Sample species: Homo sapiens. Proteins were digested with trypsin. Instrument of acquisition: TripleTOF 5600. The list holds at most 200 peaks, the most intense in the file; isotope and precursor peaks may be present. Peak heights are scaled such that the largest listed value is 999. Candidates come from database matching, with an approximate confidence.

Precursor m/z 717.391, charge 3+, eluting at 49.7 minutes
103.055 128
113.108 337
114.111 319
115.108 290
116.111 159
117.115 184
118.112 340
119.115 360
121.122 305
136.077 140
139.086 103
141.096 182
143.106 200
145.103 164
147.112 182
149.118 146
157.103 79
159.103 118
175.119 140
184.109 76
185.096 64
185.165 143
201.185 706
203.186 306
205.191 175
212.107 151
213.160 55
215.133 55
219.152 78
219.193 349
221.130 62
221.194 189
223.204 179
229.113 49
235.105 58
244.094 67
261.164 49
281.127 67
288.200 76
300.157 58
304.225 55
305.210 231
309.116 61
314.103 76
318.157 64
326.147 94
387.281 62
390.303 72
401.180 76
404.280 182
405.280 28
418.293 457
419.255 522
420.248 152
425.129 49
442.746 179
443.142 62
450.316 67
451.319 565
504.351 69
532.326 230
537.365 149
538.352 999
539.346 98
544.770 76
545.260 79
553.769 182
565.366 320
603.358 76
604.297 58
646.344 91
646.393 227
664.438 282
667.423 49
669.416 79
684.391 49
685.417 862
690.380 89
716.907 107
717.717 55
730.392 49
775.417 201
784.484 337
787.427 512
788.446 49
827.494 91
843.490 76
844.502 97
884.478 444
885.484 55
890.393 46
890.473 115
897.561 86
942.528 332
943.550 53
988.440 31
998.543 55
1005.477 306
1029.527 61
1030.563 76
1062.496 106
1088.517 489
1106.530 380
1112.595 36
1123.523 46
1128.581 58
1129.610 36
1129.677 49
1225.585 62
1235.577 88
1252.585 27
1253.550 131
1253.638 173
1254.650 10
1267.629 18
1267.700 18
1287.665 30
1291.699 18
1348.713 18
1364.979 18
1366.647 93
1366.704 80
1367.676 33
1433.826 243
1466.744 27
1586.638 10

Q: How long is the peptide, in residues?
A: Length: 13 residues.

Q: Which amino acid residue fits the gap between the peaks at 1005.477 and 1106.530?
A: They sit 101.053 apart, and that matches threonine (T) (residue mass 101.048).

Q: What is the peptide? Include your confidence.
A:
  (+304.21)-NLNEDDTFLVFSK(+304.21) (confidence 99%)

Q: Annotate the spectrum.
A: y1 +K(+304.21) = 451.32, y2 +S = 538.35, y3 +F = 685.42, y4 +V = 784.48, y5 +L = 897.56, b1 +(+304.21)-N = 419.26, b3 +LN = 646.39, b4 +E = 775.42, b6 +DD = 1005.48, b7 +T = 1106.53, b9 +FL = 1366.70, y2-NH3++ = 261.16, b6-NH3 = 988.44, b7-H2O = 1088.52, b8-H2O = 1235.58, a2 = 504.35, tag ion = 305.21, reporter = 113.11, reporter = 114.11, reporter = 115.11, reporter = 116.11, reporter = 117.12, reporter = 118.11, reporter = 119.12, reporter = 121.12

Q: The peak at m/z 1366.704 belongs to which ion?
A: mz=1366.704; ion=b9; description=the first 9 residues (NLNEDDTFL), charge 1+

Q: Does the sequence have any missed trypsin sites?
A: Zero missed sites.